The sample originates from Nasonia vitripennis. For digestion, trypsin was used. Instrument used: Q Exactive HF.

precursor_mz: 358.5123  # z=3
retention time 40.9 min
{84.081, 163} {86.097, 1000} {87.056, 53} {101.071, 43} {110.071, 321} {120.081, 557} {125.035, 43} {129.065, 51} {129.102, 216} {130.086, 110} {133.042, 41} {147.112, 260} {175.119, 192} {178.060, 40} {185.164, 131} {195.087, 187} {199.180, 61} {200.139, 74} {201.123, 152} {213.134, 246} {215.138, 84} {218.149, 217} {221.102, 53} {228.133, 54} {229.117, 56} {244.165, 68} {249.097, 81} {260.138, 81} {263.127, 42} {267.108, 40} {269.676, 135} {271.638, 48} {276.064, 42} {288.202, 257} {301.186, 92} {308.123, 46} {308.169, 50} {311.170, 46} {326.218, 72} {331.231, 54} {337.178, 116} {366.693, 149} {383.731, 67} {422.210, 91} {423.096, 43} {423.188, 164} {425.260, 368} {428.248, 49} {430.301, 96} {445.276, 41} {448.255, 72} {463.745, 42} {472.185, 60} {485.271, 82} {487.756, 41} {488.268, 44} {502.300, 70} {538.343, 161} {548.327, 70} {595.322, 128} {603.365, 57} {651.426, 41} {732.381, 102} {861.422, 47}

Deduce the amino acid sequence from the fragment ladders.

At charge 3+, a precursor m/z of 358.5123 gives a neutral mass of 1072.515 Da.

y ladder as read from the C-terminus, with water plus a proton (19.018) as the base:
y1 175.119: +156.101 = R
y2 288.202: +113.083 = L/I
y3 425.260: +137.058 = H
y4 538.343: +113.083 = L/I
y5 651.426: +113.083 = L/I
Last y ion to MH+: 422.10 = residues left unassigned

Combined: (422.10 Da)LLHLR. These steps give only the mass of each gap. L = Leu or Ile.

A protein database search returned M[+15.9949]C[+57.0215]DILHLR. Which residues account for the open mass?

The gap of 422.10 is M[+15.9949]C[+57.0215]D, calculated 422.093.
The whole peptide comes to 1072.516 Da, against 1072.515 measured.

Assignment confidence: secure, 99%
Fragment annotation:
mz,ion
86.10,immonium L/I
425.26,y3
110.07,immonium H
288.20,y2
213.13,y3++
175.12,y1
538.34,y4
269.68,y4++
337.18,precursor-CH4SO+++
326.22,y5++
383.73,y6++
472.19,b4-CH4SO
423.10,b3
463.75,y7++
133.04,immonium C(cam)
651.43,y5
Probably mixed in: GHLDFGNLAK, charge 3, m/z 357.86; its peaks: y1 147.11, b2 195.09, y2 218.15, b3 308.17, y3 331.23, y4 445.28, y5 502.30